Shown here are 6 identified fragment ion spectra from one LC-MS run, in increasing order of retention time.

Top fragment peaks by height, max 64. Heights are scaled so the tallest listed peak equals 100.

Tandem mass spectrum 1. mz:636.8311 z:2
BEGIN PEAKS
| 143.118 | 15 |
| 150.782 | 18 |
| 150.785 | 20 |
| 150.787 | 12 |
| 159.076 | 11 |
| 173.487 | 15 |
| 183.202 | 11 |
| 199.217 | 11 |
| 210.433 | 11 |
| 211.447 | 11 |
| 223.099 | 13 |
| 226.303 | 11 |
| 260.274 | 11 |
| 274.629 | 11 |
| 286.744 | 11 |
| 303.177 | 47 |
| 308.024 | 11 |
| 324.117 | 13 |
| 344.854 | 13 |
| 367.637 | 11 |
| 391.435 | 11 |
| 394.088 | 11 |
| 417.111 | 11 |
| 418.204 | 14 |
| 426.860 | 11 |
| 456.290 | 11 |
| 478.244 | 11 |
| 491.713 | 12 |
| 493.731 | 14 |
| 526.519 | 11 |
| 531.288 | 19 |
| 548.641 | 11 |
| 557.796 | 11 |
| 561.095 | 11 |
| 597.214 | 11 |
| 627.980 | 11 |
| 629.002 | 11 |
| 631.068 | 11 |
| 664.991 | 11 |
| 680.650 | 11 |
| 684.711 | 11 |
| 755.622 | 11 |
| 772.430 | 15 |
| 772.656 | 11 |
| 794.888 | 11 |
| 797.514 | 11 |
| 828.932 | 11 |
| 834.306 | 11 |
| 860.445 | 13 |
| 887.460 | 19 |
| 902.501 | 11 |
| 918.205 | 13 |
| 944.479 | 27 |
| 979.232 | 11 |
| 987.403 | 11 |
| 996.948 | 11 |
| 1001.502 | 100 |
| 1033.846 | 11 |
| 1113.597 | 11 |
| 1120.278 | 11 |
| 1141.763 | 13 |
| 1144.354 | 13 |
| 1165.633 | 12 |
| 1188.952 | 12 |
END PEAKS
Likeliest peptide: TGLGGDLQLDQR (99%)
PTMs: none | Molecular formula: C52H89N17O20 | Intensity explained: 29% | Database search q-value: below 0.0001 | Organism: Chlamydomonas reinhardtii | Precursor neutral mass: 1271.648 Da
Peak labels:
BEGIN PEAKS
| 143.118 | 15 | n/a
| 150.782 | 18 | n/a
| 150.785 | 20 | n/a
| 150.787 | 12 | n/a
| 159.076 | 11 | b2
| 173.487 | 15 | n/a
| 183.202 | 11 | n/a
| 199.217 | 11 | n/a
| 210.433 | 11 | n/a
| 211.447 | 11 | n/a
| 223.099 | 13 | n/a
| 226.303 | 11 | n/a
| 260.274 | 11 | n/a
| 274.629 | 11 | n/a
| 286.744 | 11 | n/a
| 303.177 | 47 | y2
| 308.024 | 11 | n/a
| 324.117 | 13 | n/a
| 344.854 | 13 | n/a
| 367.637 | 11 | n/a
| 391.435 | 11 | n/a
| 394.088 | 11 | n/a
| 417.111 | 11 | n/a
| 418.204 | 14 | y3
| 426.860 | 11 | n/a
| 456.290 | 11 | n/a
| 478.244 | 11 | n/a
| 491.713 | 12 | n/a
| 493.731 | 14 | n/a
| 526.519 | 11 | n/a
| 531.288 | 19 | y4
| 548.641 | 11 | n/a
| 557.796 | 11 | y10^2+
| 561.095 | 11 | n/a
| 597.214 | 11 | n/a
| 627.980 | 11 | n/a
| 629.002 | 11 | n/a
| 631.068 | 11 | n/a
| 664.991 | 11 | n/a
| 680.650 | 11 | n/a
| 684.711 | 11 | n/a
| 755.622 | 11 | n/a
| 772.430 | 15 | y6
| 772.656 | 11 | n/a
| 794.888 | 11 | n/a
| 797.514 | 11 | n/a
| 828.932 | 11 | n/a
| 834.306 | 11 | n/a
| 860.445 | 13 | n/a
| 887.460 | 19 | y7
| 902.501 | 11 | n/a
| 918.205 | 13 | n/a
| 944.479 | 27 | y8
| 979.232 | 11 | n/a
| 987.403 | 11 | n/a
| 996.948 | 11 | n/a
| 1001.502 | 100 | y9
| 1033.846 | 11 | n/a
| 1113.597 | 11 | n/a
| 1120.278 | 11 | n/a
| 1141.763 | 13 | n/a
| 1144.354 | 13 | n/a
| 1165.633 | 12 | n/a
| 1188.952 | 12 | n/a
END PEAKS

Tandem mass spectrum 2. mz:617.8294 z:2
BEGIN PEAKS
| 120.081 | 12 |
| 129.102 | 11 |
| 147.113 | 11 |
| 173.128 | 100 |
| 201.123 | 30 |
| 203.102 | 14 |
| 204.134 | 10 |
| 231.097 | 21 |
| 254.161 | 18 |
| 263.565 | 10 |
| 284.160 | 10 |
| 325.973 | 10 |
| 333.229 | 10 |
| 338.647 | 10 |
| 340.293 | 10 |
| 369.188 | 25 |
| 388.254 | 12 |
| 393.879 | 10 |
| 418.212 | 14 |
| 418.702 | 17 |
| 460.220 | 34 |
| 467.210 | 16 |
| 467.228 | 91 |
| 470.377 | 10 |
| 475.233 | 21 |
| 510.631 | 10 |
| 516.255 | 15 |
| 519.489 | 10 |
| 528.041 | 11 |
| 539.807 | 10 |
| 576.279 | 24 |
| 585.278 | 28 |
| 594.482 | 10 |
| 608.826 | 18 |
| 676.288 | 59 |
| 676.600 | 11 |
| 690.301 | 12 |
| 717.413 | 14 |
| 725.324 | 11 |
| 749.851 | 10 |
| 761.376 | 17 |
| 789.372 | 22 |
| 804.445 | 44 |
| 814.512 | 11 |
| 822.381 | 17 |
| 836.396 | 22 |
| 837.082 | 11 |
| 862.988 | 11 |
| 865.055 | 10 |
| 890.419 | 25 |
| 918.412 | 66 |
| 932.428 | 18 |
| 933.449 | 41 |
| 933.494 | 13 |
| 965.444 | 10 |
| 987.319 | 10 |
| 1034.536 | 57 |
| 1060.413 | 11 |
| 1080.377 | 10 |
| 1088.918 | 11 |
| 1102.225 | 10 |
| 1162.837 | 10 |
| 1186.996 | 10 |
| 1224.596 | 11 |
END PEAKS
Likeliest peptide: SITESVTEALGK (99%)
PTMs: none | Molecular formula: C52H91N13O21 | Intensity explained: 26% | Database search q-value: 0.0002 | Organism: Chlamydomonas reinhardtii | Precursor neutral mass: 1233.644 Da
Peak labels:
BEGIN PEAKS
| 120.081 | 12 | n/a
| 129.102 | 11 | y1-18
| 147.113 | 11 | y1
| 173.128 | 100 | a2
| 201.123 | 30 | b2
| 203.102 | 14 | n/a
| 204.134 | 10 | y2
| 231.097 | 21 | n/a
| 254.161 | 18 | n/a
| 263.565 | 10 | n/a
| 284.160 | 10 | b3-18
| 325.973 | 10 | n/a
| 333.229 | 10 | n/a
| 338.647 | 10 | n/a
| 340.293 | 10 | n/a
| 369.188 | 25 | n/a
| 388.254 | 12 | y4
| 393.879 | 10 | n/a
| 418.212 | 14 | n/a
| 418.702 | 17 | n/a
| 460.220 | 34 | n/a
| 467.210 | 16 | n/a
| 467.228 | 91 | n/a
| 470.377 | 10 | n/a
| 475.233 | 21 | n/a
| 510.631 | 10 | n/a
| 516.255 | 15 | n/a
| 519.489 | 10 | n/a
| 528.041 | 11 | n/a
| 539.807 | 10 | n/a
| 576.279 | 24 | n/a
| 585.278 | 28 | n/a
| 594.482 | 10 | n/a
| 608.826 | 18 | prec-18^2+
| 676.288 | 59 | n/a
| 676.600 | 11 | n/a
| 690.301 | 12 | n/a
| 717.413 | 14 | y7
| 725.324 | 11 | n/a
| 749.851 | 10 | n/a
| 761.376 | 17 | n/a
| 789.372 | 22 | n/a
| 804.445 | 44 | y8
| 814.512 | 11 | n/a
| 822.381 | 17 | n/a
| 836.396 | 22 | n/a
| 837.082 | 11 | n/a
| 862.988 | 11 | n/a
| 865.055 | 10 | n/a
| 890.419 | 25 | n/a
| 918.412 | 66 | n/a
| 932.428 | 18 | n/a
| 933.449 | 41 | n/a
| 933.494 | 13 | y9
| 965.444 | 10 | n/a
| 987.319 | 10 | n/a
| 1034.536 | 57 | y10
| 1060.413 | 11 | n/a
| 1080.377 | 10 | n/a
| 1088.918 | 11 | n/a
| 1102.225 | 10 | n/a
| 1162.837 | 10 | n/a
| 1186.996 | 10 | n/a
| 1224.596 | 11 | n/a
END PEAKS

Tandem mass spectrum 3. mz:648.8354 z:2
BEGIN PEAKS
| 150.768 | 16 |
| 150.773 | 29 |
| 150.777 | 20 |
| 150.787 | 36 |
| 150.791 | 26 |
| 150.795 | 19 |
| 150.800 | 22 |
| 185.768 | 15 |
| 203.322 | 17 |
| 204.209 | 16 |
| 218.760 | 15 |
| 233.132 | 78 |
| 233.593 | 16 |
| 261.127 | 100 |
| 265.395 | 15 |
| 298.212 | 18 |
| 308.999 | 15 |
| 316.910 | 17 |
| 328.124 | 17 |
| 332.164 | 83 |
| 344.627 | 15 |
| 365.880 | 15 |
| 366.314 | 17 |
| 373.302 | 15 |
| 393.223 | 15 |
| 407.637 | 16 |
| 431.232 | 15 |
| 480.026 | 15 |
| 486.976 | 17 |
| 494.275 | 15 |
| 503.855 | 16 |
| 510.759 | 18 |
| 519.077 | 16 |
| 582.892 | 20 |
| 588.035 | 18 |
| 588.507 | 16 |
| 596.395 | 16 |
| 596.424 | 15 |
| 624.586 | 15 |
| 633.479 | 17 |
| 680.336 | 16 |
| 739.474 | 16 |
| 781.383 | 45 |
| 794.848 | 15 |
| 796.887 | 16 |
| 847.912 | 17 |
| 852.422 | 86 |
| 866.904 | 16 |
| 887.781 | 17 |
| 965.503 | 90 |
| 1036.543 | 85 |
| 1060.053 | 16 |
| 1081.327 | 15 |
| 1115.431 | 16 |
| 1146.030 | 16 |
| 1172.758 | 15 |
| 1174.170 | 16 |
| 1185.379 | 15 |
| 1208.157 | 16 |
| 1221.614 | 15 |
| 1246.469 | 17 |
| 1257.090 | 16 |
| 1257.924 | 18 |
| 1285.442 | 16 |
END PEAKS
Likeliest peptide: M[Oxidation]LALATSAEAFR (99%)
PTMs: oxidation on M1 | Molecular formula: C56H93N15O18S | Intensity explained: 40% | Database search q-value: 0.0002 | Organism: Chlamydomonas reinhardtii | Precursor neutral mass: 1295.656 Da
Peak labels:
BEGIN PEAKS
| 150.768 | 16 | n/a
| 150.773 | 29 | n/a
| 150.777 | 20 | n/a
| 150.787 | 36 | n/a
| 150.791 | 26 | n/a
| 150.795 | 19 | n/a
| 150.800 | 22 | n/a
| 185.768 | 15 | n/a
| 203.322 | 17 | n/a
| 204.209 | 16 | n/a
| 218.760 | 15 | n/a
| 233.132 | 78 | a2
| 233.593 | 16 | n/a
| 261.127 | 100 | b2
| 265.395 | 15 | n/a
| 298.212 | 18 | internal-LAL
| 308.999 | 15 | n/a
| 316.910 | 17 | n/a
| 328.124 | 17 | n/a
| 332.164 | 83 | b3
| 344.627 | 15 | n/a
| 365.880 | 15 | n/a
| 366.314 | 17 | n/a
| 373.302 | 15 | n/a
| 393.223 | 15 | y3
| 407.637 | 16 | n/a
| 431.232 | 15 | n/a
| 480.026 | 15 | n/a
| 486.976 | 17 | n/a
| 494.275 | 15 | n/a
| 503.855 | 16 | n/a
| 510.759 | 18 | n/a
| 519.077 | 16 | n/a
| 582.892 | 20 | n/a
| 588.035 | 18 | n/a
| 588.507 | 16 | n/a
| 596.395 | 16 | n/a
| 596.424 | 15 | n/a
| 624.586 | 15 | n/a
| 633.479 | 17 | n/a
| 680.336 | 16 | y6
| 739.474 | 16 | n/a
| 781.383 | 45 | y7
| 794.848 | 15 | n/a
| 796.887 | 16 | n/a
| 847.912 | 17 | n/a
| 852.422 | 86 | y8
| 866.904 | 16 | n/a
| 887.781 | 17 | n/a
| 965.503 | 90 | y9
| 1036.543 | 85 | y10
| 1060.053 | 16 | n/a
| 1081.327 | 15 | n/a
| 1115.431 | 16 | n/a
| 1146.030 | 16 | n/a
| 1172.758 | 15 | n/a
| 1174.170 | 16 | n/a
| 1185.379 | 15 | n/a
| 1208.157 | 16 | n/a
| 1221.614 | 15 | n/a
| 1246.469 | 17 | n/a
| 1257.090 | 16 | n/a
| 1257.924 | 18 | n/a
| 1285.442 | 16 | n/a
END PEAKS

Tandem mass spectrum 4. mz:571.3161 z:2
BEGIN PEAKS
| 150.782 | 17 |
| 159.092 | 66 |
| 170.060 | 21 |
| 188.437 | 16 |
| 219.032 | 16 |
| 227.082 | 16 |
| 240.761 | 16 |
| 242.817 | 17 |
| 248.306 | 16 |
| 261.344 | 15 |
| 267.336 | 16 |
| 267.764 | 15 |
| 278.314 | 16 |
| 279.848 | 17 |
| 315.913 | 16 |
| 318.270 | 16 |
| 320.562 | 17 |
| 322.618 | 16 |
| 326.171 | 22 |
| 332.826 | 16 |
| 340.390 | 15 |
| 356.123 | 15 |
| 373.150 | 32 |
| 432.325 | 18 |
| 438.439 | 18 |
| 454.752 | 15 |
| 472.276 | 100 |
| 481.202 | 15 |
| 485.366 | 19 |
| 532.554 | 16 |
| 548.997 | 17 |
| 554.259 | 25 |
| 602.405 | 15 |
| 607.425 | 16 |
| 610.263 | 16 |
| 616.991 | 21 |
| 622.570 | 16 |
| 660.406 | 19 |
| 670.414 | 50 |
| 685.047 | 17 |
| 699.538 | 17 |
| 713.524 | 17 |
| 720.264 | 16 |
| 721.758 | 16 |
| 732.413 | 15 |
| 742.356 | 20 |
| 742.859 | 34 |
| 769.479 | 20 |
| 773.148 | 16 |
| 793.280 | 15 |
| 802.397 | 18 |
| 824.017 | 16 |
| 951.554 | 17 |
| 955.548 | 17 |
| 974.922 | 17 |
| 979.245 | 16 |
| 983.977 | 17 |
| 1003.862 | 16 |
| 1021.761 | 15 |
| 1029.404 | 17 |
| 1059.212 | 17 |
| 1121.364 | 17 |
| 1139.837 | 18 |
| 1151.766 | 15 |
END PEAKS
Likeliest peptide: WGEVVVPLDK (90%)
PTMs: none | Molecular formula: C54H84N12O15 | Intensity explained: 24% | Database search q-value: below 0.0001 | Organism: Chlamydomonas reinhardtii | Precursor neutral mass: 1140.618 Da
Peak labels:
BEGIN PEAKS
| 150.782 | 17 | n/a
| 159.092 | 66 | imm(W)
| 170.060 | 21 | n/a
| 188.437 | 16 | n/a
| 219.032 | 16 | n/a
| 227.082 | 16 | n/a
| 240.761 | 16 | n/a
| 242.817 | 17 | n/a
| 248.306 | 16 | n/a
| 261.344 | 15 | n/a
| 267.336 | 16 | n/a
| 267.764 | 15 | n/a
| 278.314 | 16 | n/a
| 279.848 | 17 | n/a
| 315.913 | 16 | n/a
| 318.270 | 16 | n/a
| 320.562 | 17 | n/a
| 322.618 | 16 | n/a
| 326.171 | 22 | internal-PLD
| 332.826 | 16 | n/a
| 340.390 | 15 | n/a
| 356.123 | 15 | n/a
| 373.150 | 32 | b3
| 432.325 | 18 | n/a
| 438.439 | 18 | n/a
| 454.752 | 15 | n/a
| 472.276 | 100 | y4
| 481.202 | 15 | n/a
| 485.366 | 19 | n/a
| 532.554 | 16 | n/a
| 548.997 | 17 | n/a
| 554.259 | 25 | n/a
| 602.405 | 15 | n/a
| 607.425 | 16 | n/a
| 610.263 | 16 | n/a
| 616.991 | 21 | n/a
| 622.570 | 16 | n/a
| 660.406 | 19 | n/a
| 670.414 | 50 | y6
| 685.047 | 17 | n/a
| 699.538 | 17 | n/a
| 713.524 | 17 | n/a
| 720.264 | 16 | n/a
| 721.758 | 16 | n/a
| 732.413 | 15 | n/a
| 742.356 | 20 | n/a
| 742.859 | 34 | n/a
| 769.479 | 20 | y7
| 773.148 | 16 | n/a
| 793.280 | 15 | n/a
| 802.397 | 18 | n/a
| 824.017 | 16 | n/a
| 951.554 | 17 | n/a
| 955.548 | 17 | y9
| 974.922 | 17 | n/a
| 979.245 | 16 | n/a
| 983.977 | 17 | n/a
| 1003.862 | 16 | n/a
| 1021.761 | 15 | n/a
| 1029.404 | 17 | n/a
| 1059.212 | 17 | n/a
| 1121.364 | 17 | n/a
| 1139.837 | 18 | n/a
| 1151.766 | 15 | n/a
END PEAKS

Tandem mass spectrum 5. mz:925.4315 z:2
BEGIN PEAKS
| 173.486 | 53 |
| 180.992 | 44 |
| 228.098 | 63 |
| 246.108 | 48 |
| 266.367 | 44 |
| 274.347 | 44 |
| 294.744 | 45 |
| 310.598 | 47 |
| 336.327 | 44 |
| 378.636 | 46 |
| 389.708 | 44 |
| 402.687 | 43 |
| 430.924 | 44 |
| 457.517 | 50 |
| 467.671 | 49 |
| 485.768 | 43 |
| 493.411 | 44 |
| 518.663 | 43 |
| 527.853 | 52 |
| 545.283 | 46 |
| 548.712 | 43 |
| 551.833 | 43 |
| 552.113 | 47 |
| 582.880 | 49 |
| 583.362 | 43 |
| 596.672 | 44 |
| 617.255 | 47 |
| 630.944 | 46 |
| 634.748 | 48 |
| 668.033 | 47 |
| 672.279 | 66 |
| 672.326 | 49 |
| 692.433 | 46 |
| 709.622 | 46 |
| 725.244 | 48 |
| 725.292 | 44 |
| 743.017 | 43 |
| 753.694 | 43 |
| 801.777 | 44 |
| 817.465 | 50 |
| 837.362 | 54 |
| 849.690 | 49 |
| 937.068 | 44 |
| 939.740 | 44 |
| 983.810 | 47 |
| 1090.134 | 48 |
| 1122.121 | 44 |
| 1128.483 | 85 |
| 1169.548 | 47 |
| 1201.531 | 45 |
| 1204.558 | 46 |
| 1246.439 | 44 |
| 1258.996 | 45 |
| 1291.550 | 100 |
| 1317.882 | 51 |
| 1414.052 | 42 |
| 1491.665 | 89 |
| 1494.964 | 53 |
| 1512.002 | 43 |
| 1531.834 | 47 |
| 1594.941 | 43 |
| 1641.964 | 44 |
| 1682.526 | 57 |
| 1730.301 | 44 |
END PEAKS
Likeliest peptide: STGISLYYQMTDDDLK (90%)
PTMs: none | Molecular formula: C80H124N18O30S | Intensity explained: 14% | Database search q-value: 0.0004 | Organism: Chlamydomonas reinhardtii | Precursor neutral mass: 1848.848 Da
Peak labels:
BEGIN PEAKS
| 173.486 | 53 | n/a
| 180.992 | 44 | n/a
| 228.098 | 63 | b3-18
| 246.108 | 48 | b3
| 266.367 | 44 | n/a
| 274.347 | 44 | n/a
| 294.744 | 45 | n/a
| 310.598 | 47 | n/a
| 336.327 | 44 | n/a
| 378.636 | 46 | n/a
| 389.708 | 44 | n/a
| 402.687 | 43 | n/a
| 430.924 | 44 | n/a
| 457.517 | 50 | n/a
| 467.671 | 49 | n/a
| 485.768 | 43 | n/a
| 493.411 | 44 | n/a
| 518.663 | 43 | n/a
| 527.853 | 52 | n/a
| 545.283 | 46 | n/a
| 548.712 | 43 | n/a
| 551.833 | 43 | n/a
| 552.113 | 47 | n/a
| 582.880 | 49 | n/a
| 583.362 | 43 | n/a
| 596.672 | 44 | n/a
| 617.255 | 47 | n/a
| 630.944 | 46 | n/a
| 634.748 | 48 | n/a
| 668.033 | 47 | n/a
| 672.279 | 66 | n/a
| 672.326 | 49 | n/a
| 692.433 | 46 | n/a
| 709.622 | 46 | n/a
| 725.244 | 48 | n/a
| 725.292 | 44 | n/a
| 743.017 | 43 | n/a
| 753.694 | 43 | n/a
| 801.777 | 44 | n/a
| 817.465 | 50 | n/a
| 837.362 | 54 | y7
| 849.690 | 49 | n/a
| 937.068 | 44 | n/a
| 939.740 | 44 | n/a
| 983.810 | 47 | n/a
| 1090.134 | 48 | n/a
| 1122.121 | 44 | n/a
| 1128.483 | 85 | y9
| 1169.548 | 47 | n/a
| 1201.531 | 45 | n/a
| 1204.558 | 46 | n/a
| 1246.439 | 44 | n/a
| 1258.996 | 45 | n/a
| 1291.550 | 100 | y10
| 1317.882 | 51 | n/a
| 1414.052 | 42 | n/a
| 1491.665 | 89 | y12
| 1494.964 | 53 | n/a
| 1512.002 | 43 | n/a
| 1531.834 | 47 | n/a
| 1594.941 | 43 | n/a
| 1641.964 | 44 | n/a
| 1682.526 | 57 | n/a
| 1730.301 | 44 | n/a
END PEAKS

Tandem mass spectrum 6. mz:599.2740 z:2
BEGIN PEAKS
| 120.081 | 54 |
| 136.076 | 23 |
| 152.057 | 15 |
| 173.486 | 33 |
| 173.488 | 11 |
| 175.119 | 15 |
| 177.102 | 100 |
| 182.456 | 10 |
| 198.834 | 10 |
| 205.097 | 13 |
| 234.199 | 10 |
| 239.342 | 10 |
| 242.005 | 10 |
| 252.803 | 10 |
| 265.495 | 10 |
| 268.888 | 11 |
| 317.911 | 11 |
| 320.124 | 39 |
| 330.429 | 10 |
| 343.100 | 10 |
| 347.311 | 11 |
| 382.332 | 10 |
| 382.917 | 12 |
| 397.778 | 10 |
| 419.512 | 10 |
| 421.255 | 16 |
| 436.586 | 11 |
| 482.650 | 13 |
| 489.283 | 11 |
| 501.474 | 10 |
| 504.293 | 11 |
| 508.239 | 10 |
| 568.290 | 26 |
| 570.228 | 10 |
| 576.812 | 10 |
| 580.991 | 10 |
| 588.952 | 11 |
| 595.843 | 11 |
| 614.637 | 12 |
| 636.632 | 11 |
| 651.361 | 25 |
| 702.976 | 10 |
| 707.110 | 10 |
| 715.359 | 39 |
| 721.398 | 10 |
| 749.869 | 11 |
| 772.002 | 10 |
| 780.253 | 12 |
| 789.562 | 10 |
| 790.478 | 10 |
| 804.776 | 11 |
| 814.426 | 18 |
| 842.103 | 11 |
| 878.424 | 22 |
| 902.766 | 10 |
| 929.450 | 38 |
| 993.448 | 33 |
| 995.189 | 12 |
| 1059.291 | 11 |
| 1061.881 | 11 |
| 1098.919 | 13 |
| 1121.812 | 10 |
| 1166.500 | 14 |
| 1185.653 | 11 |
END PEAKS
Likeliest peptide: GFDYFM[Oxidation]FVR (99%)
PTMs: oxidation on M6 | Molecular formula: C58H76N12O14S | Intensity explained: 46% | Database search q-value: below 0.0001 | Organism: Chlamydomonas reinhardtii | Precursor neutral mass: 1196.533 Da
Peak labels:
BEGIN PEAKS
| 120.081 | 54 | imm(F)
| 136.076 | 23 | imm(Y)
| 152.057 | 15 | n/a
| 173.486 | 33 | n/a
| 173.488 | 11 | n/a
| 175.119 | 15 | y1
| 177.102 | 100 | a2
| 182.456 | 10 | n/a
| 198.834 | 10 | n/a
| 205.097 | 13 | b2
| 234.199 | 10 | n/a
| 239.342 | 10 | n/a
| 242.005 | 10 | n/a
| 252.803 | 10 | n/a
| 265.495 | 10 | n/a
| 268.888 | 11 | n/a
| 317.911 | 11 | n/a
| 320.124 | 39 | b3
| 330.429 | 10 | n/a
| 343.100 | 10 | n/a
| 347.311 | 11 | n/a
| 382.332 | 10 | n/a
| 382.917 | 12 | n/a
| 397.778 | 10 | n/a
| 419.512 | 10 | n/a
| 421.255 | 16 | y3
| 436.586 | 11 | n/a
| 482.650 | 13 | n/a
| 489.283 | 11 | n/a
| 501.474 | 10 | n/a
| 504.293 | 11 | y4-64
| 508.239 | 10 | n/a
| 568.290 | 26 | y4
| 570.228 | 10 | n/a
| 576.812 | 10 | n/a
| 580.991 | 10 | n/a
| 588.952 | 11 | n/a
| 595.843 | 11 | n/a
| 614.637 | 12 | n/a
| 636.632 | 11 | n/a
| 651.361 | 25 | y5-64
| 702.976 | 10 | n/a
| 707.110 | 10 | n/a
| 715.359 | 39 | y5
| 721.398 | 10 | n/a
| 749.869 | 11 | n/a
| 772.002 | 10 | n/a
| 780.253 | 12 | n/a
| 789.562 | 10 | n/a
| 790.478 | 10 | n/a
| 804.776 | 11 | n/a
| 814.426 | 18 | y6-64
| 842.103 | 11 | n/a
| 878.424 | 22 | y6
| 902.766 | 10 | n/a
| 929.450 | 38 | y7-64
| 993.448 | 33 | y7
| 995.189 | 12 | n/a
| 1059.291 | 11 | n/a
| 1061.881 | 11 | n/a
| 1098.919 | 13 | n/a
| 1121.812 | 10 | n/a
| 1166.500 | 14 | n/a
| 1185.653 | 11 | n/a
END PEAKS

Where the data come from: The specimen is from Chlamydomonas reinhardtii. The digestion used trypsin. Instrument used: Orbitrap Fusion.